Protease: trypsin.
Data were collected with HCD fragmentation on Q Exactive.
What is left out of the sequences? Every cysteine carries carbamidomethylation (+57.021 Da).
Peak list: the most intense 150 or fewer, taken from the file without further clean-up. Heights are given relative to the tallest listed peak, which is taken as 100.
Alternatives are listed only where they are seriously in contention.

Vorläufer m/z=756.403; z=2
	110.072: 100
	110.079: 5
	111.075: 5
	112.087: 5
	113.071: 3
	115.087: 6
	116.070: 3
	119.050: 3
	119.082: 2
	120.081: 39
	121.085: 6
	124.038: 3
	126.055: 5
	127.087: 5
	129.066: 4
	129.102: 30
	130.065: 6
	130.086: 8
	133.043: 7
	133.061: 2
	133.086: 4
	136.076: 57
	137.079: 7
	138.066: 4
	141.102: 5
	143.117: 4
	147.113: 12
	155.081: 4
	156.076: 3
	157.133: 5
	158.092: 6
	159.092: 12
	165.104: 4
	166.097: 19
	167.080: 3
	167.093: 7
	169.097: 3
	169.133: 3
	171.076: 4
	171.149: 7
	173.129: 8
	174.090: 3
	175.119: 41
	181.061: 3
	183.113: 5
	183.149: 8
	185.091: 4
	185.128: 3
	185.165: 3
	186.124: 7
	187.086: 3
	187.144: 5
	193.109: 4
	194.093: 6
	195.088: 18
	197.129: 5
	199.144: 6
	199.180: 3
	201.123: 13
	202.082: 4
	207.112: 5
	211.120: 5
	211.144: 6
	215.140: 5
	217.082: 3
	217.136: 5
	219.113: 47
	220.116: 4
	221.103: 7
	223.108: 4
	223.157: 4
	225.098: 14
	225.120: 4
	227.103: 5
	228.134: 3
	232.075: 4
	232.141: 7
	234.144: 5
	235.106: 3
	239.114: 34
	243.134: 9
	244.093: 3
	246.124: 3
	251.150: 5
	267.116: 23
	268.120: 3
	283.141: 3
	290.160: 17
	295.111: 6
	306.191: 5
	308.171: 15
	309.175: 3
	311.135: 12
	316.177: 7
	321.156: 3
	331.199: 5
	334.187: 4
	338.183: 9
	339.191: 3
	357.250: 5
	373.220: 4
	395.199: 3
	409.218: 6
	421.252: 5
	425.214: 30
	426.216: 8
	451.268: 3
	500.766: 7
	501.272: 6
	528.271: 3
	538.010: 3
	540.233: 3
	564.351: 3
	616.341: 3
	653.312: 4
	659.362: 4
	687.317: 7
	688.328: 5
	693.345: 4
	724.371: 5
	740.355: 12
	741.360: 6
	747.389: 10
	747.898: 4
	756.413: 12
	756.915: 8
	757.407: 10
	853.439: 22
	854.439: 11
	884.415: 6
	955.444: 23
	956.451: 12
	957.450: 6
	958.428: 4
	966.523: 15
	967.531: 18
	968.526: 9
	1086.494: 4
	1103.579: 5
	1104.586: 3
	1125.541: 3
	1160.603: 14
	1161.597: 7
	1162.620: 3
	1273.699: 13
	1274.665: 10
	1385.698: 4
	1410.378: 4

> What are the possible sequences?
{"HTLGHLLSLDSYR": "firm, 99%"}

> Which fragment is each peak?
m/z 110.07: Imm-H
m/z 111.08: Imm-H+i
m/z 112.09: Imm-R-NH3
m/z 136.08: Imm-Y
m/z 137.08: Imm-Y+i
m/z 158.09: y1-NH3
m/z 175.12: y1
m/z 211.12: a2
m/z 221.10: b2-H2O
m/z 239.11: b2
m/z 308.17: LGH internal
m/z 309.18: LGH internal+i
m/z 321.16: y2-NH3
m/z 334.19: b3-H2O
m/z 338.18: y2
m/z 409.22: b4
m/z 421.25: LGHL internal
m/z 425.21: y3
m/z 426.22: y3+i
m/z 451.27: HLLS internal
m/z 528.27: b5-H2O
m/z 659.36: b6
m/z 740.36: y6
m/z 741.36: y6+i
m/z 747.39: precursor-H2O^2
m/z 853.44: y7
m/z 854.44: y7+i
m/z 966.52: y8
m/z 967.53: y8+i
m/z 968.53: y8+2i
m/z 1103.58: y9
m/z 1104.59: y9+i
m/z 1160.60: y10
m/z 1161.60: y10+i
m/z 1273.70: y11

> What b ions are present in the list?
b2, b4 and b6.

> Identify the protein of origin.
Procollagen-lysine,2-oxoglutarate 5-dioxygenase 1 (PLOD1, Q02809), residues 500 to 512.

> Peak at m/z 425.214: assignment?
It is y3 at m/z 425.214: the last 3 residues (SYR), charge 1+.

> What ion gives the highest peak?
The peak at m/z 110.072 belongs to Imm-H, i.e. the immonium ion of histidine.